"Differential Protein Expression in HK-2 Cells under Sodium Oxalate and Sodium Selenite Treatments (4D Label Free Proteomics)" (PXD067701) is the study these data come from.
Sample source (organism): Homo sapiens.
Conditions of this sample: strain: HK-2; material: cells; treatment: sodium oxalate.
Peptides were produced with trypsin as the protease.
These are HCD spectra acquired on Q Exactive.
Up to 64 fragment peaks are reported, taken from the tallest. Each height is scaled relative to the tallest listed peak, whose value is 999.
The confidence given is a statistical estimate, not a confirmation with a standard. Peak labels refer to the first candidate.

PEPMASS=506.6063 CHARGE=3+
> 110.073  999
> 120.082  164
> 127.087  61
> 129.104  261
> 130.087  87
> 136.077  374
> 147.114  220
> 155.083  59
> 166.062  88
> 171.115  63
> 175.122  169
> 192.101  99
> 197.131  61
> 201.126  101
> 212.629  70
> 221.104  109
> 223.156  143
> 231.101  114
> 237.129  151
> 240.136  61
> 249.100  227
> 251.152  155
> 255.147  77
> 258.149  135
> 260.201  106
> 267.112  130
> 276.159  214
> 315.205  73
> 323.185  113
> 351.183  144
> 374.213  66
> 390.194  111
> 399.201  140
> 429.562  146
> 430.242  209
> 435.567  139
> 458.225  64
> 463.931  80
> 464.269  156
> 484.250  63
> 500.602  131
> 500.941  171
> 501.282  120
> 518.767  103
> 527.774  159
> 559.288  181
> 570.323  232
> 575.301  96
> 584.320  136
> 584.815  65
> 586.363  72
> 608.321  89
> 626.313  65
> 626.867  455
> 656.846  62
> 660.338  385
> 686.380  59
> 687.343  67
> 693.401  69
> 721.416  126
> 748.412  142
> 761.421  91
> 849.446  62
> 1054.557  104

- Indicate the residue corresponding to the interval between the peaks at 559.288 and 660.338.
  Between the peaks lies a gap of 101.050, matching threonine (T), for which the residue mass is 101.048.

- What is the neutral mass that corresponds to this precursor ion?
  Multiplying (m/z − 1.00728) by 3 gives a neutral mass of 1516.797 Da.

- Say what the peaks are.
  110.073 imm. H | 660.338 y6 | 430.242 y4 | 559.288 y5 | 500.941 parent-18(3+) iso1 | 175.122 y1 | 527.774 y10(2+) | 464.269 b5 | 351.183 b4 | 399.201 y7(2+) | 435.567 y12(3+) | 584.320 y11(2+) | 258.149 internal ISG | 500.602 parent-18(3+) | 721.416 b8 | 323.185 a4 | 390.194 y7-18(2+) | 1054.557 y10 | 518.767 y10-18(2+) | 575.301 y11-18(2+) | 608.321 b7 | 255.147 y2-17 | 484.250 y9(2+) | 240.136 internal ISG-18

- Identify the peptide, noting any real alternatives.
  GGVHISGLHTESAPR - 0.99